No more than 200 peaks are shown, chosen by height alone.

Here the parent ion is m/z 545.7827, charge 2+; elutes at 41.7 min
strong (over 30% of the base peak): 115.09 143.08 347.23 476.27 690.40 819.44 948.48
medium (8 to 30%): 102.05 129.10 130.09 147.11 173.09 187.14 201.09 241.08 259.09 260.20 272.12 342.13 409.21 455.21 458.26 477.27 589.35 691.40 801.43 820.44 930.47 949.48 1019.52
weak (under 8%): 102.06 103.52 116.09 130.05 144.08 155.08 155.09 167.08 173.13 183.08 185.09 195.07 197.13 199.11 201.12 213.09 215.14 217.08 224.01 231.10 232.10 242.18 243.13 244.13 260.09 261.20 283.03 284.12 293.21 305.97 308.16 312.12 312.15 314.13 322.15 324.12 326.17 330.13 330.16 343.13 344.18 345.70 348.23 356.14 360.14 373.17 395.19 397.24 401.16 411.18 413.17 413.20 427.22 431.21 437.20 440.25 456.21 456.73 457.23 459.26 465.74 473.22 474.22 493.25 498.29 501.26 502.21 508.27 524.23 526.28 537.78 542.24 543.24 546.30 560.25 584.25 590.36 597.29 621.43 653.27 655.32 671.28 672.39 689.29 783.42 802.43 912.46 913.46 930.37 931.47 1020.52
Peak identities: 115.09 (a2+), 819.44 (y7+), 690.40 (y6+), 948.48 (y8+), 143.08 (b2+), 476.27 (y4+), 347.23 (y3+), 589.35 (y5+), 147.11 (y1+), 949.48 (y8+ iso1), 102.05 (imm E), 820.44 (y7+ iso1), 173.09 (int. AE-CO), 930.47 (y8-H2O+), 201.09 (int. AE), 801.43 (y7-H2O+), 691.40 (y6+ iso1), 458.26 (y4-H2O+), 272.12 (b3+), 259.09 (int. EE), 342.13 (int. EET-H2O), 260.20 (y2+), 241.08 (int. EE-H2O), 187.14 (int. TI-CO), 1019.52 (y9+), 477.27 (y4+ iso1), 129.10 (y1-H2O+), 130.09 (y1-NH3+), 231.10 (int. ET), 931.47 (y8-H2O+ iso1), 213.09 (int. ET-H2O), 590.36 (y5+ iso1), 360.14 (int. EET), 312.15 (int. IES-H2O), 344.18 (int. ETI), 215.14 (int. TI), 802.43 (y7-H2O+ iso1), 243.13 (int. IE), 330.13 (int. AEE), 345.70 (y6++), 348.23 (y3+ iso1), 473.22 (int. EETI), 330.16 (int. IES), 672.39 (y6-H2O+), 326.17 (int. ETI-H2O), 1020.52 (y9+ iso1), 116.09 (a2+ iso1), 431.21 (int. TIES), 401.16 (b4+), 459.26 (y4-H2O+ iso1), 373.17 (a4+), 173.13 (int. SL-CO), 217.08 (int. ES), 244.13 (a3+), 144.08 (b2+ iso1), 312.12 (int. AEE-H2O), 242.18 (y2-H2O+), 260.09 (int. EE iso1), 201.12 (int. SL), 502.21 (b5+), 501.26 (y9-H2O++), 183.08 (int. AE-H2O), 474.22 (a5+), 597.29 (b6-H2O+), 343.13 (int. EET-H2O iso1), 465.74 (y8-H2O++), 232.10 (int. ET iso1), 261.20 (y2+ iso1), 197.13 (int. TI-H2O)
Suggested sequence: AAEETIESLK (secure)
Chemical formula: C46H79N11O19
Monoisotopic mass: 1089.5554 Da
Precursor error: -4.1 ppm
Precursor neutral mass: 1089.551 Da
Order not fixed by the main ion series: none

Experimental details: Percoll-gradient chloroplasts from rosette leaves; lysis with PreOmics iST buffer, S-trap trypsin digestion; nanoLC (EASY-nLC 1200, Aurora 25 cm C18, 160 min gradient) on Q Exactive HF, positive ESI, data-dependent top-12 MS/MS; label-free quantification. Recorded for this sample: organism: Arabidopsis thaliana; strain: Col-0; material: purified chloroplasts from rosette leaves; time: about 9 weeks after sowing; medium: potting mix, short day (10 h light); extract: PreOmics iST lysis, S-trap tryptic digest. Digestion: trypsin. The instrument was Q Exactive HF, and the fragmentation method was HCD.